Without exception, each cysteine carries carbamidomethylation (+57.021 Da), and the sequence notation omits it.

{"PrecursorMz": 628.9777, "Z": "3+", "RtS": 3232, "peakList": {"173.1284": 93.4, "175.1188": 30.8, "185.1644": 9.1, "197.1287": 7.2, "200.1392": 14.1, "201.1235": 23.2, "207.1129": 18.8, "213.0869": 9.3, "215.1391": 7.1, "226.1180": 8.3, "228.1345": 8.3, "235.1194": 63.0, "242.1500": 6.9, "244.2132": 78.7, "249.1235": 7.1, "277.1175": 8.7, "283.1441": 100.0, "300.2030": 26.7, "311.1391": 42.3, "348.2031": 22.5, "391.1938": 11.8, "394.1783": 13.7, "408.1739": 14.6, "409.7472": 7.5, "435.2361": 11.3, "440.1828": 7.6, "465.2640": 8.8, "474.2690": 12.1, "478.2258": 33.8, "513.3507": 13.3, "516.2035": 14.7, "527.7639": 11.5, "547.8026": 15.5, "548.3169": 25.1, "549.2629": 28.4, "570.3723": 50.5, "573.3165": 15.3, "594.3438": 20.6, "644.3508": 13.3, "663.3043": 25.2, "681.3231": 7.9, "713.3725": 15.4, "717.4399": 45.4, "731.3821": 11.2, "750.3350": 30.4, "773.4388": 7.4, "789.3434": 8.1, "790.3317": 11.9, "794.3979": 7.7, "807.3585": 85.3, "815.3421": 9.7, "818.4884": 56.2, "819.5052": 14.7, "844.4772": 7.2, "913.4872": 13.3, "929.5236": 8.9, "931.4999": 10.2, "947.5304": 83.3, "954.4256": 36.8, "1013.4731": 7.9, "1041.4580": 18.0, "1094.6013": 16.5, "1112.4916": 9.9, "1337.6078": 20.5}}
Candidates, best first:
- SIPHLPQASFGSNASSER (99%)
Mods: none | Theoretical neutral mass: 1883.9126 Da | Intensity explained: 39% | Backbone bonds with an ion: 13 of 17 | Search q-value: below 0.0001 | Neutral mass: 1883.911 Da
Fragment matches: 175.1188 y(1), 391.1938 y(3), 478.2258 y(4), 549.2629 y(5), 663.3043 y(6), 750.3350 y(7), 807.3585 y(8), 954.4256 y(9), 1041.4580 y(10), 1112.4916 y(11), 1337.6078 y(13), 201.1235 b(2), 435.2361 b(4), 548.3169 b(5), 931.4999 b(9), 789.3434 y(8)-18, 790.3317 y(8)-17, 913.4872 b(9)-18, 173.1284 a(2), 348.2031 internal IPH, 573.3165 internal PHLPQ, 644.3508 internal PHLPQA
Probably co-isolated: YFETFGPIRK (2+), giving 311.1391 b(2), 440.1828 b(3), 513.3507 y(4), 570.3723 y(5), 717.4399 y(6), 818.4884 y(7), 947.5304 y(8), 1094.6013 y(9)

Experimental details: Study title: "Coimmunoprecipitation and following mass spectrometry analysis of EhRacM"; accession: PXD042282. The biological material was derived from Entamoeba histolytica HM-1:IMSS. Recorded for this sample: strain: HM-1:IMSS; material: trophozoites; genotype: empty vector (pEhEx-HA mock); treatment: DSP crosslinking; medium: BIS medium; extract: anti-HA co-immunoprecipitation eluate. The protease used was trypsin. The instrument in this experiment was Orbitrap Fusion Lumos.